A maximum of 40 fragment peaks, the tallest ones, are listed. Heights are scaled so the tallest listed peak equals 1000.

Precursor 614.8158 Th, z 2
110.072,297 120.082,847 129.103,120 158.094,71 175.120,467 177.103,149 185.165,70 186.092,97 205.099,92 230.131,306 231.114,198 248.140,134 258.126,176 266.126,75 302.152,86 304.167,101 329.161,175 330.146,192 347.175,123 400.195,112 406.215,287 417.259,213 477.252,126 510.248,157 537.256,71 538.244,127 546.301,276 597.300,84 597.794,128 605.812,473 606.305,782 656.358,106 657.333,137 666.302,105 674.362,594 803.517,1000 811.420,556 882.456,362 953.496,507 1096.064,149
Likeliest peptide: QFAAHQENKR
ID confidence: 99%
Other candidates: n/a
PTMs: none | Formula: C52H81N19O16 | Monoisotopic mass: 1227.6109 Da | Mass error: +5.0 ppm | Intensity explained: 72% | Backbone bonds with an ion: 7 of 9 | Organism: Homo sapiens | Neutral mass: 1227.617 Da | Order not fixed by the main ion series: Q1-F2, N8-K9
Fragment ions:
ion	m/z
y1+	175.120
y3+	417.259
y4+	546.301
y5+	674.362
y6+	811.420
y6++	406.215
y7+	882.456
y8+	953.496
y8++	477.252
b3+	347.175
y1-NH3+	158.094
y5-H2O+	656.358
y5-NH3+	657.333
b2-H2O+	258.126
b3-H2O+	329.161
b3-NH3+	330.146
b5-H2O+	537.256
b5-NH3+	538.244
b6-NH3+	666.302
a2+	248.140
parent-H2O++	605.812
parent-NH3++	606.305
int HQ	266.126
imm H	110.072
imm F	120.082

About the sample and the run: The sample is from Homo sapiens. The fragments were produced by HCD.